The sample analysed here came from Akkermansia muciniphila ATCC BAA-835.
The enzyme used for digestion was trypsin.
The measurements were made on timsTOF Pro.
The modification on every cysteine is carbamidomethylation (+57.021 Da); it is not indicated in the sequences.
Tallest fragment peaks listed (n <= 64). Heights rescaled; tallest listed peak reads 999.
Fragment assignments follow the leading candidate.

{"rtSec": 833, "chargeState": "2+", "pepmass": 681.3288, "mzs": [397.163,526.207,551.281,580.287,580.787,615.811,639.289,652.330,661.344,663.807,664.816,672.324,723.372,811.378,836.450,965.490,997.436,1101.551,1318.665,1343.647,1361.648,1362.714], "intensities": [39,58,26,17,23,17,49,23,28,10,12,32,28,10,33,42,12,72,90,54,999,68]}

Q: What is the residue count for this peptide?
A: A total of 13 residues.

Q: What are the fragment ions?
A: {"1361.65": "prec", "526.21": "b5", "639.29": "b6", "965.49": "y9", "397.16": "b4", "836.45": "y8", "672.32": "prec-H2O 2+", "723.37": "y7", "551.28": "y5", "580.79": "y11 2+ iso1", "652.33": "y6", "615.81": "y12 2+", "580.29": "y11 2+", "997.44": "b10", "811.38": "b8"}

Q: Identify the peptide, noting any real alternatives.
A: MAGHELATEGFAK
Chance of being right: 99%
Could also be: n/a

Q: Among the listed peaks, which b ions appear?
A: b4, b5, b6, b8 and b10.

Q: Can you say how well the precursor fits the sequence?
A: -1.1 ppm, based on a calculated m/z of 681.3295.

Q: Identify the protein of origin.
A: Adenylosuccinate lyase (Amuc_1941, B2UNN8), residues 261 to 273.

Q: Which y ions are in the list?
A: y5, y6, y7, y8, y9, y11 and y12.